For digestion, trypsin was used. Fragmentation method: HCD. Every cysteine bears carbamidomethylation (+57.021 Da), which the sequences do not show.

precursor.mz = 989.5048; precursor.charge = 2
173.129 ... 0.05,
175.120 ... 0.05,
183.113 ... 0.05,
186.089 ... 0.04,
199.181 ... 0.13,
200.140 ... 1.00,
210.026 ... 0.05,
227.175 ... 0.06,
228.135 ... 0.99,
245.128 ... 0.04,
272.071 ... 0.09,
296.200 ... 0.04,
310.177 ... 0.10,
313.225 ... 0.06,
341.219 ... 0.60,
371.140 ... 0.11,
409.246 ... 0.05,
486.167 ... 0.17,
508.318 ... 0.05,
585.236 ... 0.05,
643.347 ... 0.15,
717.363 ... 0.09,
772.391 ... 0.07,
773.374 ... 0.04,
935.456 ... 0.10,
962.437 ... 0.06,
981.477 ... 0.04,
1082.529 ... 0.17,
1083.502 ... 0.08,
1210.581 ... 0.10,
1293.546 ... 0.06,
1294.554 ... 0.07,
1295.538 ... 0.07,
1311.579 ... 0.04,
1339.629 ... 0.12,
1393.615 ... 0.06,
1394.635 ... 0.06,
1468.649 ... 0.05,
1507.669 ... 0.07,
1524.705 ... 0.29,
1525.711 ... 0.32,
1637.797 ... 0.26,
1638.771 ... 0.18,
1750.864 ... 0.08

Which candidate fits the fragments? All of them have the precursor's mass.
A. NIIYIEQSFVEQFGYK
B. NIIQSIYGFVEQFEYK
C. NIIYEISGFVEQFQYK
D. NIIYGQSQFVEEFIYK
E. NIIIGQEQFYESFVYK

E (NIIIGQEQFYESFVYK). Matched b and y ions: 5 for A, 5 for B, 5 for C, 5 for D and 13 for E.

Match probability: 99%
Marked peaks: 186.089 -> internal GQ, 199.181 -> internal II-CO, 200.140 -> a2, 227.175 -> internal II, 228.135 -> b2, 310.177 -> y2, 313.225 -> a3, 341.219 -> b3, 409.246 -> y3, 643.347 -> y5, 772.391 -> y6, 935.456 -> y7, 1082.529 -> y8, 1210.581 -> y9, 1339.629 -> y10, 1507.669 -> y12-NH3, 1524.705 -> y12, 1525.711 -> y12 M+1, 1637.797 -> y13, 1750.864 -> y14